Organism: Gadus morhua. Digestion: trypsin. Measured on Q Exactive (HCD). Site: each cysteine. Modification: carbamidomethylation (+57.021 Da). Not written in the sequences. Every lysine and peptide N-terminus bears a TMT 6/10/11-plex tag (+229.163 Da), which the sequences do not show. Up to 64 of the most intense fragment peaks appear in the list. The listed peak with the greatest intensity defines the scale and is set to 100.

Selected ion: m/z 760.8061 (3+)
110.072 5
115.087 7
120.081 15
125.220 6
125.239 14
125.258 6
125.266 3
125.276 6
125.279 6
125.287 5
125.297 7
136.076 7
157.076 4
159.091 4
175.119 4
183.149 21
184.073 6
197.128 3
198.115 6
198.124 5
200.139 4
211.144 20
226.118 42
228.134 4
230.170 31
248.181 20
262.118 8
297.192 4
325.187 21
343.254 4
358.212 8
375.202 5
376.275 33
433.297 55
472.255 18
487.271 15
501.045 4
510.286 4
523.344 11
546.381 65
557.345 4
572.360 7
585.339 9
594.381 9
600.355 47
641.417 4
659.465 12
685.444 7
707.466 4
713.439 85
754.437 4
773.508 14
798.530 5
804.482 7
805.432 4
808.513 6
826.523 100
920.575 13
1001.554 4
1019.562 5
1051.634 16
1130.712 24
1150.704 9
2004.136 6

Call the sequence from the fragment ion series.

In neutral form, the 3+ precursor at m/z 760.8061 has a mass of 2279.396 Da.

y ladder from the C-terminus, baseline water + proton = 19.018:
y1 376.275: +357.257 = K(+229.16)
y2 433.297: +57.022 = G
y3 546.381: +113.084 = L/I
y4 659.465: +113.084 = L/I
y5 773.508: +114.043 = N
y6 920.575: +147.067 = F
y8 1130.712: +210.137 = maybe L/I + P; order not shown
From the final y ion to the full peptide (MH+): 1149.69 = residues not identified by this step

Series: b; read from: N-terminus; start: a proton (1.007):
b2 487.271: +486.264 = maybe A + W, or C(+57.02) + P, or E + Q, after taking off the terminal +229.16; order not shown
b3 600.355: +113.084 = L/I
b4 713.439: +113.084 = L/I
b5 826.523: +113.084 = L/I
b7 1051.634: +225.111 = maybe P + Q; order not shown
b8 1150.704: +99.070 = V

From these steps alone: <gap 486.264>LLL<gap 225.111>V<gap 210.137>FNLLGK. L stands for leucine or isoleucine, which have the same mass.

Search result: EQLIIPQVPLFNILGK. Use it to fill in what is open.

486.264 Da is (tmt)-EQ, whose residues add up to 486.264.
225.111 Da is PQ, whose residues add up to 225.111.
210.137 Da is PL, whose residues add up to 210.137.
Total: 2279.402 Da calculated, 2279.396 Da from the precursor.

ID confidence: very high
Ion assignments:
mz,ion
120.081,imm F
183.149,int(IP-CO)
197.128,int(VP)
198.124,int(PQ-CO)
200.139,int(QV-CO)
211.144,int(IP)
226.118,int(PQ)
228.134,int(QV)
230.170,cleaved tag
262.118,int(FN)
325.187,int(PQV)
358.212,int(PLF)
375.202,int(LFN)
376.275,y(1)
433.297,y(2)
472.255,int(PLFN)
487.271,b(2)
546.381,y(3)
557.345,y(8)-NH3++
572.360,a(3)
585.339,int(PLFNI)
600.355,b(3)
659.465,y(4)
685.444,a(4)
713.439,b(4)
773.508,y(5)
798.530,a(5)
808.513,b(5)-H2O
826.523,b(5)
920.575,y(6)
1051.634,b(7)
1130.712,y(8)
1150.704,b(8)